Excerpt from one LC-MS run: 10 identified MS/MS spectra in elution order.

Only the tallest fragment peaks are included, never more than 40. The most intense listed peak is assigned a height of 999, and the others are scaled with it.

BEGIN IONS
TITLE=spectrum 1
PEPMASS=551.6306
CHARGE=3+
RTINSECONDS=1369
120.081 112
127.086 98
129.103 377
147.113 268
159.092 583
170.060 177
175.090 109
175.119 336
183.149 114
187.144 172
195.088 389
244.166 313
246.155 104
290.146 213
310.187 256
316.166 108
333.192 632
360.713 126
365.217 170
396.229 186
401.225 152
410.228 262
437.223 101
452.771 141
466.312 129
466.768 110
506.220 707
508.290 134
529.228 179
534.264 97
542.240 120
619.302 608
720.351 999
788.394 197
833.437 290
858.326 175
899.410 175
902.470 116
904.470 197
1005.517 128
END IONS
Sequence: GHNKPITALTLSEDR via the M+1 peak, 99%
Marked peaks: 175.119 -> y1 | 195.088 -> b2 | 290.146 -> y2 | 401.225 -> b8-H2O(2+) | 410.228 -> b8(2+) | 437.223 -> b4 | 466.768 -> b9(2+) | 506.220 -> y4 | 508.290 -> b10-H2O(2+) | 619.302 -> y5 | 720.351 -> y6 | 833.437 -> y7 | 904.470 -> y8 | 1005.517 -> y9

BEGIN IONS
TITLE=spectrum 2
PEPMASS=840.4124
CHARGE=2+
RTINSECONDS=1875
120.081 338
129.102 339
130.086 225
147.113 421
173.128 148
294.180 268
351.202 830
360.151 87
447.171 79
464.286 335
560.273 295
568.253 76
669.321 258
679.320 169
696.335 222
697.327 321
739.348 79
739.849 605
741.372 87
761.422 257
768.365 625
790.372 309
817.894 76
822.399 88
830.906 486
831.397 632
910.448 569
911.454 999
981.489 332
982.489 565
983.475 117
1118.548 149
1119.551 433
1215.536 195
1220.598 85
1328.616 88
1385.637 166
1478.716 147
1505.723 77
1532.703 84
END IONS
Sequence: VTSGNTHAPSMMIGFK via the M+2 peak, 99%
Marked peaks: 120.081 -> imm F | 129.102 -> y1-H2O | 130.086 -> y1-NH3 | 147.113 -> y1 | 173.128 -> a2 | 294.180 -> y2 | 351.202 -> y3 | 360.151 -> internal-TSGN | 447.171 -> internal-PSMM | 464.286 -> y4 | 560.273 -> b6 | 679.320 -> b7-H2O | 697.327 -> b7 | 739.348 -> y14(2+) | 739.849 -> y14(2+)+i | 768.365 -> b8 | 910.448 -> y8 | 911.454 -> y8+i | 981.489 -> y9 | 982.489 -> y9+i | 1118.548 -> y10 | 1119.551 -> y10+i

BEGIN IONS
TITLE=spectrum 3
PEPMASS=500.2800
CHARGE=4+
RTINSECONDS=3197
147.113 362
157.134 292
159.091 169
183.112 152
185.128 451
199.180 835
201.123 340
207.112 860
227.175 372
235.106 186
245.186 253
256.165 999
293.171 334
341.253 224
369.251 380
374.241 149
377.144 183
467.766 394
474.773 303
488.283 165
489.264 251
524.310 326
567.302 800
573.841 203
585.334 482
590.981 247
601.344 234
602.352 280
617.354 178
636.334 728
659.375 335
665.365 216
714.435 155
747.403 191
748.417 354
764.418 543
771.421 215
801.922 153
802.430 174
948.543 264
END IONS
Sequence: LLAPC(cam)LHMLPHLHFGLK via the M+1 peak, 99%
Marked peaks: 147.113 -> y1 | 199.180 -> a2 | 227.175 -> b2 | 474.773 -> y8(2+) | 567.302 -> y14(3+) | 590.981 -> y15(3+) | 601.344 -> y5 | 602.352 -> y5+i | 665.365 -> y11(2+) | 714.435 -> y6 | 801.922 -> y13(2+) | 802.430 -> y13(2+)+i | 948.543 -> y8

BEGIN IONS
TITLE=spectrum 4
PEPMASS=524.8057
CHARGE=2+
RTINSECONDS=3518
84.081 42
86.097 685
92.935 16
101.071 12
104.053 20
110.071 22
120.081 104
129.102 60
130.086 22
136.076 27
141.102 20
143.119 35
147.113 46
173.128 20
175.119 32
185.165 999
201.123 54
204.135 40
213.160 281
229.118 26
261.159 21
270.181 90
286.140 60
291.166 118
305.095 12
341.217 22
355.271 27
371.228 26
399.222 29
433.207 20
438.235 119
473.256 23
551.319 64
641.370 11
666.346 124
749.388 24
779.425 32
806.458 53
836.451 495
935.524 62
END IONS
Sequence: LVGIDIFSGK, 99%
Marked peaks: 84.081 -> imm K-NH3 | 86.097 -> imm L/I | 120.081 -> imm F | 129.102 -> y1-H2O | 130.086 -> y1-NH3 | 147.113 -> y1 | 185.165 -> a2 | 201.123 -> internal-ID-CO | 204.135 -> y2 | 213.160 -> b2 | 229.118 -> internal-ID | 261.159 -> internal-IF | 270.181 -> b3 | 286.140 -> internal-GID | 291.166 -> y3 | 399.222 -> internal-GIDI | 438.235 -> y4 | 551.319 -> y5 | 666.346 -> y6 | 779.425 -> y7 | 836.451 -> y8 | 935.524 -> y9

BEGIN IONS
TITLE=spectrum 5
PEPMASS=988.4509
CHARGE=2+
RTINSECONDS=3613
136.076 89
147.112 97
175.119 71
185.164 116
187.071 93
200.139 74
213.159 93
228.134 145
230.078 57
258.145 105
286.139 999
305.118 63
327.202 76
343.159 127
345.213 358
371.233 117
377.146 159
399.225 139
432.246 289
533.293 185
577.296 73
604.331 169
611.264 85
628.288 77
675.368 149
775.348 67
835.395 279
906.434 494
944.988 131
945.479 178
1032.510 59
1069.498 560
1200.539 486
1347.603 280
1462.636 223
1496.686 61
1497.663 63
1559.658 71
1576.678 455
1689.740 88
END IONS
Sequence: ADVINDFMYAC(cam)AATSPTK via the M+1 peak, 99%
Marked peaks: 136.076 -> imm Y | 147.112 -> y1 | 185.164 -> internal-VI-CO | 187.071 -> b2 | 200.139 -> internal-IN-CO | 213.159 -> internal-VI | 228.134 -> internal-IN | 230.078 -> internal-ND | 258.145 -> a3 | 286.139 -> b3 | 327.202 -> y3-H2O | 343.159 -> internal-IND | 345.213 -> y3 | 377.146 -> internal-NDF | 399.225 -> b4 | 432.246 -> y4 | 533.293 -> y5 | 604.331 -> y6 | 611.264 -> b6-NH3 | 628.288 -> b6 | 675.368 -> y7 | 835.395 -> y8 | 906.434 -> y9 | 1069.498 -> y10 | 1200.539 -> y11 | 1347.603 -> y12 | 1462.636 -> y13 | 1559.658 -> y14-NH3 | 1576.678 -> y14 | 1689.740 -> y15

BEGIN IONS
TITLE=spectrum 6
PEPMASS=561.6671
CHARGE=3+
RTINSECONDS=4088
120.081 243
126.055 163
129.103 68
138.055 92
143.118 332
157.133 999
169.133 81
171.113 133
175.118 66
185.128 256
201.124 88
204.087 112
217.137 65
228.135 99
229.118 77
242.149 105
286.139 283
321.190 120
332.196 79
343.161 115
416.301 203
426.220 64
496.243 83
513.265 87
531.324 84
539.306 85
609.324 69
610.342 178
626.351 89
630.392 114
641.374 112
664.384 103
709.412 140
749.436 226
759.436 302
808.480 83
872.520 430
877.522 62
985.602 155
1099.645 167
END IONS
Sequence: AIGLDLNIIEVDLRK via the M+1 peak, 99%
Marked peaks: 129.103 -> y1-H2O | 143.118 -> internal-IG-CO | 157.133 -> a2 | 171.113 -> internal-IG | 185.128 -> b2 | 201.124 -> internal-LD-CO | 228.135 -> internal-LN | 229.118 -> internal-LD | 242.149 -> b3 | 286.139 -> internal-GLD | 343.161 -> internal-DLN | 416.301 -> y3 | 531.324 -> y4 | 630.392 -> y5 | 664.384 -> y11(2+) | 749.436 -> y13(2+) | 759.436 -> y6 | 872.520 -> y7 | 985.602 -> y8 | 1099.645 -> y9

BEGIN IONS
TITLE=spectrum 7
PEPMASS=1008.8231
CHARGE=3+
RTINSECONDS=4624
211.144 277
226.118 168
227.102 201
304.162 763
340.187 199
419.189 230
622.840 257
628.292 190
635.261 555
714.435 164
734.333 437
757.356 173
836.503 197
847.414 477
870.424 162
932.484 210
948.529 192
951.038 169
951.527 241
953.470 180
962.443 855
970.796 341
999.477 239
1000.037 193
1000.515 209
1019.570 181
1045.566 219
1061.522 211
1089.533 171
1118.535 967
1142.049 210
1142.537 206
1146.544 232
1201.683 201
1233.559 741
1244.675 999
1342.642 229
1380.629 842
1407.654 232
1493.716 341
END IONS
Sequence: LPESNSIEEFKQQLFDGVDLVTDDER via the M+1 peak, 98%
Marked peaks: 211.144 -> b2 | 227.102 -> internal-PE | 304.162 -> y2 | 340.187 -> b3 | 419.189 -> y3 | 628.292 -> b6 | 635.261 -> y5 | 734.333 -> y6 | 757.356 -> b13-NH3(2+) | 847.414 -> y7 | 870.424 -> b8 | 953.470 -> b16(2+) | 962.443 -> y8 | 970.796 -> y25(3+) | 999.477 -> b9 | 1061.522 -> y9 | 1118.535 -> y10 | 1142.049 -> y19(2+) | 1146.544 -> b10 | 1233.559 -> y11 | 1342.642 -> y23(2+) | 1380.629 -> y12 | 1493.716 -> y13

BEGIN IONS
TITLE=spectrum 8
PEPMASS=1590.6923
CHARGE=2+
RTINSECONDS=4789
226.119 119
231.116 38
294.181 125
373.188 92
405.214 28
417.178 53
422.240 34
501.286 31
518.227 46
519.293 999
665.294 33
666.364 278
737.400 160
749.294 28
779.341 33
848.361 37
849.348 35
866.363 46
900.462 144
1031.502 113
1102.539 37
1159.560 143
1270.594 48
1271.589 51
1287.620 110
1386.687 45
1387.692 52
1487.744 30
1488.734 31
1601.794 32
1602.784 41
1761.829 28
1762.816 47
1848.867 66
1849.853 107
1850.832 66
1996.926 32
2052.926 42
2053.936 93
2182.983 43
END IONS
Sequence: MVADTFNSMEGFSC(cam)NTVQGAMYAFPQFK via the M+2 peak, 90%; or MVADTFNSMEGFSC(cam)N(deam)TVQGAMYAFPQFK via the M+1 peak, 5%
Deamidation and a 13C precursor both add about 1 Da.
Marked peaks (top candidate): 226.119 -> internal-PQ | 231.116 -> b2 | 294.181 -> y2 | 373.188 -> internal-FPQ | 405.214 -> y3-NH3 | 417.178 -> b4 | 422.240 -> y3 | 518.227 -> b5 | 519.293 -> y4 | 665.294 -> b6 | 666.364 -> y5 | 737.400 -> y6 | 779.341 -> b7 | 848.361 -> b8-H2O | 849.348 -> b8-NH3 | 866.363 -> b8 | 900.462 -> y7 | 1031.502 -> y8 | 1102.539 -> y9 | 1159.560 -> y10 | 1270.594 -> y11-NH3 | 1271.589 -> y11-NH3+i | 1287.620 -> y11 | 1386.687 -> y12 | 1387.692 -> y12+i | 1487.744 -> y13 | 1601.794 -> y14 | 1602.784 -> y14+i | 1761.829 -> y15 | 2052.926 -> y18 | 2053.936 -> y18+i

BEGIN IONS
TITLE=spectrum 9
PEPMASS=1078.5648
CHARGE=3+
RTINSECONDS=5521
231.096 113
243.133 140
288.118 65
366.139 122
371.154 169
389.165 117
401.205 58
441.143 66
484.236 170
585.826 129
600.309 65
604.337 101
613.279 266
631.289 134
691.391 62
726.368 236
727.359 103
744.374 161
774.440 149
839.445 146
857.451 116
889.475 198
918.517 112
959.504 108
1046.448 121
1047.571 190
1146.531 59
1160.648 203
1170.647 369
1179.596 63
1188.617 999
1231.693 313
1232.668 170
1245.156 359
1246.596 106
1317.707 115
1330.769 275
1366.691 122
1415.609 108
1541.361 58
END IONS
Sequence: TEGTIEILPQEGFENMIVALENITSDLKK via the M+1 peak, 90%
Marked peaks: 231.096 -> b2 | 243.133 -> internal-IE | 288.118 -> b3 | 371.154 -> b4-H2O | 389.165 -> b4 | 484.236 -> b5-H2O | 613.279 -> b6-H2O | 631.289 -> b6 | 691.391 -> y6 | 726.368 -> b7-H2O | 744.374 -> b7 | 839.445 -> b8-H2O | 857.451 -> b8 | 918.517 -> y8 | 1047.571 -> y9 | 1160.648 -> y10 | 1179.596 -> y21-H2O(2+) | 1188.617 -> y21(2+) | 1231.693 -> y11 | 1245.156 -> y22(2+) | 1330.769 -> y12

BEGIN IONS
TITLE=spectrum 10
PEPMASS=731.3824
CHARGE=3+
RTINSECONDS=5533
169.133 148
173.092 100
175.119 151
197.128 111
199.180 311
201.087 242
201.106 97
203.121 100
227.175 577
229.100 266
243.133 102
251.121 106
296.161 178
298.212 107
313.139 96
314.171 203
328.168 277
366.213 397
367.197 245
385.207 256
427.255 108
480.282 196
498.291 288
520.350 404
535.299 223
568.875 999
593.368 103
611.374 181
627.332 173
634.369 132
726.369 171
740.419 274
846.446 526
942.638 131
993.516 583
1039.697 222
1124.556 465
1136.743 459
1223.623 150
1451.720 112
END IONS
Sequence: EAIALLEPMVMFDPVNFVR via the M+1 peak, 99%
Marked peaks: 169.133 -> internal-PV-CO | 173.092 -> a2 | 175.119 -> y1 | 197.128 -> internal-PV | 199.180 -> internal-LL-CO | 201.087 -> b2 | 201.106 -> internal-PM-CO | 227.175 -> internal-LL | 229.100 -> internal-PM | 243.133 -> internal-LE | 296.161 -> b3-H2O | 298.212 -> internal-IAL | 314.171 -> b3 | 328.168 -> internal-PMV | 366.213 -> y6(2+) | 367.197 -> b4-H2O | 385.207 -> b4 | 427.255 -> internal-ALLE | 480.282 -> b5-H2O | 498.291 -> b5 | 535.299 -> y4 | 593.368 -> b6-H2O | 611.374 -> b6 | 634.369 -> y5 | 726.369 -> y12(2+) | 740.419 -> b7 | 846.446 -> y7 | 993.516 -> y8 | 1124.556 -> y9 | 1223.623 -> y10 | 1451.720 -> y12

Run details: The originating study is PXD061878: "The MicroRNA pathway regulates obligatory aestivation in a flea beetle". Sample: Psylliodes chrysocephalus. The sample: material: whole body, adult females (pool of 4). The protease used was trypsin. Spectra were recorded on Q Exactive using HCD fragmentation.